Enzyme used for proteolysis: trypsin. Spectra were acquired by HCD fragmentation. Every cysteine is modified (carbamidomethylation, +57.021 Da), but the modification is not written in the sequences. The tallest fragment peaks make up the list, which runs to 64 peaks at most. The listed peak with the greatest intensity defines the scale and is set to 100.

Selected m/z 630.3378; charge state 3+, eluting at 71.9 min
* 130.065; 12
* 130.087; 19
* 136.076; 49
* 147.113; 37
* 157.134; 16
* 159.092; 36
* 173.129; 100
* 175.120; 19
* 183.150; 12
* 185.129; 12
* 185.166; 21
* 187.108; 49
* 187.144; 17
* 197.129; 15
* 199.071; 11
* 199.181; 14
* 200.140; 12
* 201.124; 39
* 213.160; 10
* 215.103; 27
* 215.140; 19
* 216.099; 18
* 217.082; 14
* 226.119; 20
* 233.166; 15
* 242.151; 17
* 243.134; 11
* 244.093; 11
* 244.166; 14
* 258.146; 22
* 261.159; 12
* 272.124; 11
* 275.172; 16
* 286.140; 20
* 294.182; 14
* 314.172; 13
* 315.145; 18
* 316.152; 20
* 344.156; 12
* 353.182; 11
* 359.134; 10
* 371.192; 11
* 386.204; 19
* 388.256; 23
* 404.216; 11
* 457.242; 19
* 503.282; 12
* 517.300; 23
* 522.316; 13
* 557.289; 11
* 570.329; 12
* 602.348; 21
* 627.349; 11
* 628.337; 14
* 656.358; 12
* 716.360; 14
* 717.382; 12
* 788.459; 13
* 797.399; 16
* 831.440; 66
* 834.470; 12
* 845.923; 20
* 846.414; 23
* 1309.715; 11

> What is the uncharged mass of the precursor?
Subtract 1.00728 from the m/z and multiply the result by 3: 1887.992 Da.

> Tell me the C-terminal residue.
Lysine, K.

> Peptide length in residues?
Number of residues: 15.

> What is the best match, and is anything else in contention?
NTQLLFNNIWQLEQK
Assignment confidence: confident, 99%
Runners-up: none found

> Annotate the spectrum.
y1-NH3	130.087
y1	147.113
imm. W	159.092
b2-NH3	199.071
b2	216.099
y2-NH3	258.146
y2	275.172
b3	344.156
internal-QLE-H2O	353.182
internal-QLE	371.192
y3-H2O	386.204
y3	404.216
b4	457.242
y4	517.300
b5	570.329
y5-H2O	627.349
y5-NH3	628.337
b7	831.440